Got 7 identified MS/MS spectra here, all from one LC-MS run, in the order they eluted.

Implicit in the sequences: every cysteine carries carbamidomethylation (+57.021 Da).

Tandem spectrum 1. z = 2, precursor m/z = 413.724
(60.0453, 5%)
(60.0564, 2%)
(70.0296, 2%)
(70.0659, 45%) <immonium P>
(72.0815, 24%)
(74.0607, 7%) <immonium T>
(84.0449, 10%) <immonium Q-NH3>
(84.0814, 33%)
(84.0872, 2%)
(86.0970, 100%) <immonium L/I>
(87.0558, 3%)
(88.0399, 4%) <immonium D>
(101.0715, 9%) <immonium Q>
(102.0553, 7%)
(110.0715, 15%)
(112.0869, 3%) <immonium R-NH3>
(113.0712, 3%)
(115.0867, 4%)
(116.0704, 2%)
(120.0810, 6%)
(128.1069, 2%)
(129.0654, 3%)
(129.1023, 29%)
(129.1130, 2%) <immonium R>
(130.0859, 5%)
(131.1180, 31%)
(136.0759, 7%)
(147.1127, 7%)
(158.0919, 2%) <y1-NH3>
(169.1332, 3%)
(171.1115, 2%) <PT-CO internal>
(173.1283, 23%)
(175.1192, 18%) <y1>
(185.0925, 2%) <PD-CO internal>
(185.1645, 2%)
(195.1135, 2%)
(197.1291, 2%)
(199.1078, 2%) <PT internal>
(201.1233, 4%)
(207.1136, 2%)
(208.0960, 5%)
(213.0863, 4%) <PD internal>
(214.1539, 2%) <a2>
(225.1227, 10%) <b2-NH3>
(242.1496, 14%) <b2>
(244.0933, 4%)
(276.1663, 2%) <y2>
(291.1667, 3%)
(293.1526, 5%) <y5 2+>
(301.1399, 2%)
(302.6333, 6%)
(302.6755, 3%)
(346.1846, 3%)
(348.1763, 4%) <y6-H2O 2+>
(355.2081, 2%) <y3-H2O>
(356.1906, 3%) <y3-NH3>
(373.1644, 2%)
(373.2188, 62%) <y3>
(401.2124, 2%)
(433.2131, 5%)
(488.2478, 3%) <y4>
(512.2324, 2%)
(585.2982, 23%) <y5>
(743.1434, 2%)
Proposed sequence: LQPDPTR
Reliability: 0.99
Formula: C35H59N11O12

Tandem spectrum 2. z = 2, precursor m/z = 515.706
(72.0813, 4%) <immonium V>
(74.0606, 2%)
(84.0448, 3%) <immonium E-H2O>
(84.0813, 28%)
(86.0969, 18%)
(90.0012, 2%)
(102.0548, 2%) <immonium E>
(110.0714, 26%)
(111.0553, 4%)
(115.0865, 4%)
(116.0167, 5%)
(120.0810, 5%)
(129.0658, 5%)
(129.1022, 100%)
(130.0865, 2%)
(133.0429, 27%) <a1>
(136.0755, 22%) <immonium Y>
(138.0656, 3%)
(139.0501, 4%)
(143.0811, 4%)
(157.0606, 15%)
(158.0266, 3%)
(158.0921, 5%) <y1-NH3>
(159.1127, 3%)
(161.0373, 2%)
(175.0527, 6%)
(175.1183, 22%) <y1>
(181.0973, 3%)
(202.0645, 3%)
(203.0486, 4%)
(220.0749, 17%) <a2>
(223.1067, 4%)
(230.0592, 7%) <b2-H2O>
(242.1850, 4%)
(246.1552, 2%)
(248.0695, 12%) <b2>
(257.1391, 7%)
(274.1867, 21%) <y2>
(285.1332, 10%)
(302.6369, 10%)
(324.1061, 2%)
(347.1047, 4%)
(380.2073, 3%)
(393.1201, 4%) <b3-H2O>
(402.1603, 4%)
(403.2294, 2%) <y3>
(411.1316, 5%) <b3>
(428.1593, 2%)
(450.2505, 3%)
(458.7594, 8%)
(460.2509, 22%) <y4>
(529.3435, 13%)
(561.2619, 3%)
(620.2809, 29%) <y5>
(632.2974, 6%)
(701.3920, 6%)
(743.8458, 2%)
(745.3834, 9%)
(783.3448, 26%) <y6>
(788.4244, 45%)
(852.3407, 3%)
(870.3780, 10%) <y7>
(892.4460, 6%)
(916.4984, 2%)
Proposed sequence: CSYCGEVR
Reliability: 0.99
Formula: C40H63N13O15S2
Protein's organism: Echinococcus multilocularis

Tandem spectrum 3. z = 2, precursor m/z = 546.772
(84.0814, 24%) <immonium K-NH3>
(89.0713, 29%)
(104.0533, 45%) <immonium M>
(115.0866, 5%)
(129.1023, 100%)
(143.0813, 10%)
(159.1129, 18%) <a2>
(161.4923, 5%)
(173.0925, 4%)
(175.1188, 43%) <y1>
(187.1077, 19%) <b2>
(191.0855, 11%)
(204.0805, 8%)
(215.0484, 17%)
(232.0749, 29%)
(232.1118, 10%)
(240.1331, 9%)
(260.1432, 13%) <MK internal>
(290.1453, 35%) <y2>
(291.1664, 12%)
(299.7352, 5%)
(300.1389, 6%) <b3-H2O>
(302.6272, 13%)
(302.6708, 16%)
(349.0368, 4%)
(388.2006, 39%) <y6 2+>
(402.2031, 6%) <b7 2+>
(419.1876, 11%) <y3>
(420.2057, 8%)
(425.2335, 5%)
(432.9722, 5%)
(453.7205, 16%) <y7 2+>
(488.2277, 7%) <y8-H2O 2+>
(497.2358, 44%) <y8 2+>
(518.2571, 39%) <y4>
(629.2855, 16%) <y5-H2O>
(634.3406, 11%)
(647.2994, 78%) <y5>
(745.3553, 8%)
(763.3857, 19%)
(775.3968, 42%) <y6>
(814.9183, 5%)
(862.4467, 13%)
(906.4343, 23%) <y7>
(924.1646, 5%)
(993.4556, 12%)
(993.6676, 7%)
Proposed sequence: VSMKEVEDR
Reliability: 0.99
Formula: C44H77N13O17S
Protein's organism: Echinococcus multilocularis

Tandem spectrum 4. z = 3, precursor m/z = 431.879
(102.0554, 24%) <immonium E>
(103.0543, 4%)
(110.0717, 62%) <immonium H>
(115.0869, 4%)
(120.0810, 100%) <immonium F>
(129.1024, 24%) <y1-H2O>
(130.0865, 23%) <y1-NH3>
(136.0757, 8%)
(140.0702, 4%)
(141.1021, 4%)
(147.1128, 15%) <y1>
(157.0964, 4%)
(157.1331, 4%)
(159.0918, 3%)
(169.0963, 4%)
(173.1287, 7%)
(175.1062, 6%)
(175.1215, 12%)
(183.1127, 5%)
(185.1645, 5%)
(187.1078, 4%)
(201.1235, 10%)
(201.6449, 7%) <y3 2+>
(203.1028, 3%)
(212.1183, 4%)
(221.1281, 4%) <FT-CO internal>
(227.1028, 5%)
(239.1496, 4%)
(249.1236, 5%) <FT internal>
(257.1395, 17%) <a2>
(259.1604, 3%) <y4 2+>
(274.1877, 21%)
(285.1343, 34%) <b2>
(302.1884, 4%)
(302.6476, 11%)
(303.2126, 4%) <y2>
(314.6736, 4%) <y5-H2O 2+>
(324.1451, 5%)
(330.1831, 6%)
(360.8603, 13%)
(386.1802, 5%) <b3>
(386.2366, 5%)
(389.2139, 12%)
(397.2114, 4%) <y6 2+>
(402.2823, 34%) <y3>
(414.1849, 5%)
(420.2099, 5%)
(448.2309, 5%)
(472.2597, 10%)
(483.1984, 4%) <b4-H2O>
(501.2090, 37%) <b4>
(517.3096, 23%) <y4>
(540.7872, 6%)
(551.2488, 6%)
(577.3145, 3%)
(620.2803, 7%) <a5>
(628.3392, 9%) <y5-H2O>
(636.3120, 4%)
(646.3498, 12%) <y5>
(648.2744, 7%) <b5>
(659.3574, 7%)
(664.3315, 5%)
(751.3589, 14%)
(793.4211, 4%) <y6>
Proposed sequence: HFTDFEDVRK
Reliability: 0.99
Formula: C58H84N16O18
Protein's organism: Echinococcus multilocularis

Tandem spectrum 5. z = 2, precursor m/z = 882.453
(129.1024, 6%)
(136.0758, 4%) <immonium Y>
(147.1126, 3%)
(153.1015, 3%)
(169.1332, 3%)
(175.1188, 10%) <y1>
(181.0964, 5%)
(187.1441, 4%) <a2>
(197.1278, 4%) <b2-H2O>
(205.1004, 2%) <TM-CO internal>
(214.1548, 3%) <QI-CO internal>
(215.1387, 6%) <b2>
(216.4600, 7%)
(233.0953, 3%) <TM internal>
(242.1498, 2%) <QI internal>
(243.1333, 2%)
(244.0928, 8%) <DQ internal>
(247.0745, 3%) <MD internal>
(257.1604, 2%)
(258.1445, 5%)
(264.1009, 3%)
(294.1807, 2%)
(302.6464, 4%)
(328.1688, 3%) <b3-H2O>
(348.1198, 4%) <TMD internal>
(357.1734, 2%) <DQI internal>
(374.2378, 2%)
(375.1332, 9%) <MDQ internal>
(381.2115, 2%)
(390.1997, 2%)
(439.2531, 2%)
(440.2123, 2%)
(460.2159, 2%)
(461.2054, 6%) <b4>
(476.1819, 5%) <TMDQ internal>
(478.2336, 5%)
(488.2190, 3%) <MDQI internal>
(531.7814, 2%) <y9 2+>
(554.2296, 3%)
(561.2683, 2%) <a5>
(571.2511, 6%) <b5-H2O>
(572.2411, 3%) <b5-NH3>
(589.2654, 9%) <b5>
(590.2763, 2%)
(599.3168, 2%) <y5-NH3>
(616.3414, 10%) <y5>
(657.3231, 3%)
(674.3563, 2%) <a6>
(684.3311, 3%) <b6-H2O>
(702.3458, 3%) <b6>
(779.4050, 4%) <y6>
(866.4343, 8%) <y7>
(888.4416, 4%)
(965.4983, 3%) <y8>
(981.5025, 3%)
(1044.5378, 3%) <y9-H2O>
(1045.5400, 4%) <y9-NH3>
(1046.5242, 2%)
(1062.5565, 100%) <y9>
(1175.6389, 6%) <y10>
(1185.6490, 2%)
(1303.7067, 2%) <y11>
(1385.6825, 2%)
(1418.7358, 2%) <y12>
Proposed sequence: LTMDQIPVSYPTKDR
Reliability: 0.99
Formula: C77H126N20O25S
Protein's organism: Echinococcus multilocularis

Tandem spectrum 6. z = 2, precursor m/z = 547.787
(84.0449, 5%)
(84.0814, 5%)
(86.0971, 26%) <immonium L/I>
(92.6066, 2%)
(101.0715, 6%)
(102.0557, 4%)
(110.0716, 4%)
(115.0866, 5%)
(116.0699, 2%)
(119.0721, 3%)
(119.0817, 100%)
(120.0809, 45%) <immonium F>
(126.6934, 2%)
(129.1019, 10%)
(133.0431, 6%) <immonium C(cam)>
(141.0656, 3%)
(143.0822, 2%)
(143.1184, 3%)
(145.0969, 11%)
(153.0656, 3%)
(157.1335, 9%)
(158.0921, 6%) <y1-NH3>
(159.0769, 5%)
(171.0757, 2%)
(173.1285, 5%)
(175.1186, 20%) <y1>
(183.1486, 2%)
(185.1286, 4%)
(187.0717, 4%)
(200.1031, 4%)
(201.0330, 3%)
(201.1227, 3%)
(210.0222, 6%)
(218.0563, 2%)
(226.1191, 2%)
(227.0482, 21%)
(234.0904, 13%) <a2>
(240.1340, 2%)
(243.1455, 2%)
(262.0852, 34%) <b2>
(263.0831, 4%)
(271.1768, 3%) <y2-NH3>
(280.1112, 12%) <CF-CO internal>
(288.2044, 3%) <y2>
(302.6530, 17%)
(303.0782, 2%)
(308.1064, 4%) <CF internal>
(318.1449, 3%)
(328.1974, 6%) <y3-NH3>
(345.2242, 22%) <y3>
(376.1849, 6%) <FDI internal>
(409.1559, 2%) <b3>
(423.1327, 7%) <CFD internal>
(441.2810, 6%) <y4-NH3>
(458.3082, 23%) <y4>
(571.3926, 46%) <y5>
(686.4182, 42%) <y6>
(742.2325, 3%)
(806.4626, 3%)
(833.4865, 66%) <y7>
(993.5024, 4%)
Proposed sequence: TCFDILGIR
Reliability: 0.99
Formula: C48H79N13O14S
Protein's organism: Echinococcus multilocularis

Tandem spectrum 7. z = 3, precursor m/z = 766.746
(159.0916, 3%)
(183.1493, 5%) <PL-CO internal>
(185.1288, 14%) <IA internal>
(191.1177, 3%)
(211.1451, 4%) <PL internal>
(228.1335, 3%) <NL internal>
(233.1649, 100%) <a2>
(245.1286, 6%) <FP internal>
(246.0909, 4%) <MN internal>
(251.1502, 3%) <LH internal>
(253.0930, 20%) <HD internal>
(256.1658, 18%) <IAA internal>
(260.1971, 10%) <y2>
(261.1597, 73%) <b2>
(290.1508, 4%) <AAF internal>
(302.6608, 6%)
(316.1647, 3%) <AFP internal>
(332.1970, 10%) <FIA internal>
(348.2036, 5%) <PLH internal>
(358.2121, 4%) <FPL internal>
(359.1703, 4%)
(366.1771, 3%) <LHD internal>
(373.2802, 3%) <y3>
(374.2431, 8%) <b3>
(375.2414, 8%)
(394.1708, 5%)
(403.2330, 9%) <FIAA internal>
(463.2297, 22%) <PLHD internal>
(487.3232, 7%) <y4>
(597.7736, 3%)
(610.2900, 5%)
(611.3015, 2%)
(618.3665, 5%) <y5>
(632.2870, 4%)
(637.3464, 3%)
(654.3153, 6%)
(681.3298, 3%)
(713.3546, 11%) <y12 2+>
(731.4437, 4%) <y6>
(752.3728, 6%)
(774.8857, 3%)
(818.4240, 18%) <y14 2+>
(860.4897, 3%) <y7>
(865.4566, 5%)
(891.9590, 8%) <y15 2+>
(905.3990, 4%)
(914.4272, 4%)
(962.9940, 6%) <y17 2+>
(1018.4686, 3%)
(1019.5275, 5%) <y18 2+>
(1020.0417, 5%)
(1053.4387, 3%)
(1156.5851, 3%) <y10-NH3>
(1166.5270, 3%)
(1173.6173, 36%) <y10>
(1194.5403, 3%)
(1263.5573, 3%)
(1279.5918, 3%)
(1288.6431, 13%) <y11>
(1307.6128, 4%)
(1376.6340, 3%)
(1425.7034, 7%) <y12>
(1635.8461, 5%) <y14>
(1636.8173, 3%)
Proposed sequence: IFIAAFPLHDPSEELMNLLK
Reliability: 0.99
Formula: C108H168N24O29S
Protein's organism: Echinococcus multilocularis

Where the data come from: Origin (species): Echinococcus multilocularis. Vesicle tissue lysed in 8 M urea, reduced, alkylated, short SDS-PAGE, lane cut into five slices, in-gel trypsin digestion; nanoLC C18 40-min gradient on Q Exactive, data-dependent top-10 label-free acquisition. The sample: material: metacestode vesicle tissue; method: nanoLC C18, Q Exactive, data-dependent label-free. The proteins had been digested by trypsin. Method used for fragmentation: HCD.